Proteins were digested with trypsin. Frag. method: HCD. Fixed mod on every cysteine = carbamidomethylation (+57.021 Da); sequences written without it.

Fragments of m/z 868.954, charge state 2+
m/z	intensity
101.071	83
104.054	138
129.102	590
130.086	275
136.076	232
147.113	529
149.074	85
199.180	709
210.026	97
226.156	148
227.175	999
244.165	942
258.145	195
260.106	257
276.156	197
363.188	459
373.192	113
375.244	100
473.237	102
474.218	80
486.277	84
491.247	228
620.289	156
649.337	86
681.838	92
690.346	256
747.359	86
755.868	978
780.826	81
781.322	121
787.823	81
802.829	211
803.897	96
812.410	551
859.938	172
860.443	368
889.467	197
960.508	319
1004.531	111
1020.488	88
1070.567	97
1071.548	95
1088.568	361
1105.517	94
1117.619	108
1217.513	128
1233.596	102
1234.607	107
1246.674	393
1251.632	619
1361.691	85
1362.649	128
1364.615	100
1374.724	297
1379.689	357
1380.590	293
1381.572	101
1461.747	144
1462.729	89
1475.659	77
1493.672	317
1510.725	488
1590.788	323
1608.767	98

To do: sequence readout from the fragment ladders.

Taking the precursor at m/z 868.954 with its charge of 2+, we get a neutral mass of 1735.893 Da.

Stepping through the y ions from the C-terminus, beginning from water plus a proton (19.018):
y1 147.113: +128.095 = K
y2 276.156: +129.043 = E
y3 363.188: +87.032 = S
y4 491.247: +128.059 = Q
y5 620.289: +129.042 = E
y7 889.467: +269.178 = a gap that may be L/I + R (this step gives no order)
y8 960.508: +71.041 = A
y9 1088.568: +128.060 = Q
y10 1251.632: +163.064 = Y
y11 1379.689: +128.057 = Q
y12 1510.725: +131.036 = M
Whole peptide (MH+) minus the last y ion: 226.18 = possibly L/I + L/I

b series, read from the N-terminus, beginning at a proton (1.007):
b2 227.175: +226.168 = possibly L/I + L/I
b4 486.277: +259.102 = a gap that may be C(+57.02) + V, or M + Q (this step gives no order)
b5 649.337: +163.060 = Y
b? 1004.531: +355.194 = a stretch that the mass alone does not identify
b? 1117.619: +113.088 = L/I
b? 1246.674: +129.055 = E
b? 1374.724: +128.050 = Q
b? 1461.747: +87.023 = S
b? 1590.788: +129.041 = E
From the end of the b ladder to the whole peptide (MH+, less water): 128.10 = K

Joining the ladders at b 1004.531 and y 889.467: 156.09 = R

These singly charged ions give only part of the sequence: [gap 226.168]MQYQARLEQSEK. Any L could be I.

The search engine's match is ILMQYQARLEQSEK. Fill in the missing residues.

- IL: calculated 226.168, observed 226.168
Total: 1735.893 Da calculated, 1735.893 Da from the precursor.

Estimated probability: 99%
Labelled peaks: [(147.11, "y1"), (276.16, "y2"), (363.19, "y3"), (491.25, "y4"), (620.29, "y5"), (889.47, "y7"), (960.51, "y8"), (1088.57, "y9"), (1251.63, "y10"), (1379.69, "y11"), (690.35, "y11²⁺"), (1510.73, "y12"), (755.87, "y12²⁺"), (812.41, "y13²⁺"), (227.18, "b2"), (486.28, "b4"), (649.34, "b5"), (1004.53, "b8"), (1117.62, "b9"), (1246.67, "b10"), (1374.72, "b11"), (1461.75, "b12"), (1590.79, "b13"), (129.10, "y1-H2O"), (130.09, "y1-NH3"), (258.15, "y2-H2O"), (473.24, "y4-H2O"), (474.22, "y4-NH3"), (1070.57, "y9-H2O"), (1071.55, "y9-NH3"), (1234.61, "y10-NH3"), (1361.69, "y11-H2O"), (1362.65, "y11-NH3"), (681.84, "y11-NH3²⁺"), (747.36, "y12-NH3²⁺"), (803.90, "y13-NH3²⁺"), (199.18, "a2"), (859.94, "parent-H2O²⁺"), (860.44, "parent-NH3²⁺"), (260.11, "internal-MQ"), (373.19, "internal-LMQ"), (101.07, "Imm-Q"), (104.05, "Imm-M"), (136.08, "Imm-Y")]